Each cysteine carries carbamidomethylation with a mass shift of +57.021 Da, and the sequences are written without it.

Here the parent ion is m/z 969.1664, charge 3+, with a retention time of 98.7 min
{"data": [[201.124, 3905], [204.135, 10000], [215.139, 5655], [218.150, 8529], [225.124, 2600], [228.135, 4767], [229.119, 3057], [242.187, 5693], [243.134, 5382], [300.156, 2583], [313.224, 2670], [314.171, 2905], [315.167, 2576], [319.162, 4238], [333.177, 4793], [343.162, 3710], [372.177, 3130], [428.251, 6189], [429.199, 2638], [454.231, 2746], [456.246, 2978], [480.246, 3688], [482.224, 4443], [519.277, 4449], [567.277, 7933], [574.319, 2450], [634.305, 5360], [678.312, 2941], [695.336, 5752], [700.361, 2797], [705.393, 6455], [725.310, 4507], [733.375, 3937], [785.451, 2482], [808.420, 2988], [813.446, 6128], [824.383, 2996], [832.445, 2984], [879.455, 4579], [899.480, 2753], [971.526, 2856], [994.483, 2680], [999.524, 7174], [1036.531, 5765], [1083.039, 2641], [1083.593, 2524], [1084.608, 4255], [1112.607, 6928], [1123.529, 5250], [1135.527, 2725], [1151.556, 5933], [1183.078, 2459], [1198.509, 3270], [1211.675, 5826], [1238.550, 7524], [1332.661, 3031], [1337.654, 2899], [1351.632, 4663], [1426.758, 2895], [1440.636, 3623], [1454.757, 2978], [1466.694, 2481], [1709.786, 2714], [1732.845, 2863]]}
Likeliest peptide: IKADIEAGTLALN[Deamidated]DKIDEDAIQSFDAK, probability 95%
Modifications: deamidation on N13
Elemental formula: C126H205N31O47
Calculated mass: 2904.4604 Da
Mass error: +5.8 ppm
Share of listed intensity explained: 40%
From protein: peptidylprolyl isomerase (HMPREF0397_0661, D5RBS6)
Protein's organism: Fusobacterium nucleatum
Assigned peaks:
y2-17	201.124
y2	218.150
b2	242.187
ADI internal	300.156
b3	313.224
IEA internal	314.171
y3-18	315.167
y3	333.177
b4	428.251
ADIE internal	429.199
y4	480.246
y5	567.277
y6-17	678.312
y6	695.336
y7	808.420
y8	879.455
b9	899.480
y9	994.483
y20(2+)	1083.039
b11	1083.593
y10	1123.529
y22(2+)	1183.078
y11	1238.550
y25(2+)	1332.661
y12	1351.632
y15	1709.786

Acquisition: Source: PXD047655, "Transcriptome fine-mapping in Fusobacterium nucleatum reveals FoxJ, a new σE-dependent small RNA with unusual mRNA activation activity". The sample is from Fusobacterium nucleatum subsp. nucleatum ATCC 23726. Experimental condition: strain: ATCC 23726; material: cells; genome: NZ_CP028109.1. Digested with trypsin. Note that the data were acquired on Orbitrap Fusion with HCD fragmentation.